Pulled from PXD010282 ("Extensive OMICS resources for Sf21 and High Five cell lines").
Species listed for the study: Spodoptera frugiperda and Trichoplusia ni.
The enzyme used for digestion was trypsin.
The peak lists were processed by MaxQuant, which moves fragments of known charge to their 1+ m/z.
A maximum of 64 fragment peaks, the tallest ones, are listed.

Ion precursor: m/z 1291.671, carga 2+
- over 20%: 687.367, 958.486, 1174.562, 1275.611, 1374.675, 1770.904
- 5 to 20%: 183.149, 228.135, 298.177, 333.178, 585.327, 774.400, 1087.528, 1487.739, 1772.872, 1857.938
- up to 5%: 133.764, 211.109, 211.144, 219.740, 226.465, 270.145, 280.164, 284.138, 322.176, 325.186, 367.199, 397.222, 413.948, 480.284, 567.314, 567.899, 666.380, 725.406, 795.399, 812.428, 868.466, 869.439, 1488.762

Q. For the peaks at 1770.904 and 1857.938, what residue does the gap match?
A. The spacing of 87.034 matches serine (S), whose residue mass is 87.032.

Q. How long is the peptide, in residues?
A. Residue count: 25.

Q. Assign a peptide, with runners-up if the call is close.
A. VQPISSLSPWLVTSEPSSPSGIGEK - almost certain, 99%

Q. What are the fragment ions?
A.
m/z 183.149: internal PI-CO
m/z 211.109: b2-NH3
m/z 211.144: internal PI
m/z 228.135: b2
m/z 280.164: internal PIS-H2O
m/z 284.138: internal PW
m/z 298.177: internal PIS
m/z 325.186: b3
m/z 333.178: y3
m/z 397.222: internal PWL
m/z 585.327: internal PISSLS
m/z 687.367: y7
m/z 774.400: y8
m/z 958.486: y10
m/z 1087.528: y11
m/z 1174.562: y12
m/z 1275.611: y13
m/z 1374.675: y14
m/z 1770.904: y17
m/z 1857.938: y18

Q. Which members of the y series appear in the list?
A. y3, y7, y8, y10, y11, y12, y13, y14, y17 and y18.

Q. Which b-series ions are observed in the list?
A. b2 and b3.

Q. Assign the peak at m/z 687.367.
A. The m/z 687.367 peak is y7, meaning the last 7 residues (PSGIGEK), charge 1+.